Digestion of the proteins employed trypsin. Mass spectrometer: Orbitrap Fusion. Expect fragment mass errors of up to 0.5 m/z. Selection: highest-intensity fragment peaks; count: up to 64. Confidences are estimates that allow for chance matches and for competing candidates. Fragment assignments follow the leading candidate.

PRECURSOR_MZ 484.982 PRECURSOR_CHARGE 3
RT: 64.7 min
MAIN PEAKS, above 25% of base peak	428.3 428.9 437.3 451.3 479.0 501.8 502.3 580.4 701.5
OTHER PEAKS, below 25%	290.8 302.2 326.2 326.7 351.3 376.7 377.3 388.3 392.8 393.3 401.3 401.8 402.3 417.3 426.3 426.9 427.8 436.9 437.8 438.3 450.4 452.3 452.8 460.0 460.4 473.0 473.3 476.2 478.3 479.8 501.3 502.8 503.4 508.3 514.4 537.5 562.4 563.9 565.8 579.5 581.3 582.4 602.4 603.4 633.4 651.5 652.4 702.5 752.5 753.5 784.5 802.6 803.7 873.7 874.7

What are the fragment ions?
451.3 y1 +K[+304.2071], 580.4 y2 +E, 651.5 y3 +A, 326.2 y3++, 752.5 y4 +T, 376.7 y4++, 426.3 y5++ +V, 602.4 b3 +[+304.2071]-VVV, 701.5 b4 +V, 351.3 b4++, 802.6 b5 +T, 401.8 b5++, 873.7 b6 +A, 437.3 b6++, 501.8 b7++ +E, 562.4 y2-H2O, 633.4 y3-H2O, 392.8 b5-H2O++, 428.3 b6-H2O++, 479.0 p-H2O+++, 452.3 y1 isotope, 581.3 y2 isotope, 603.4 b3 isotope, 652.4 y3 isotope, 702.5 b4 isotope, 753.5 y4 isotope, 803.7 b5 isotope, 874.7 b6 isotope

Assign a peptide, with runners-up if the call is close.
[+304.2071]-VVVVTAEK[+304.2071]
Probability: 99%

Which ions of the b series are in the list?
b3, b4, b5, b6 and b7.

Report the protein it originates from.
Serine/threonine-protein phosphatase CPPED1 (CPPED1, H9FWQ7), residues 280 to 287; number of other genes with the same peptide: 1.

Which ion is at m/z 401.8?
That peak, m/z 401.8, is b5++: the first 5 residues (VVVVT), charge 2+.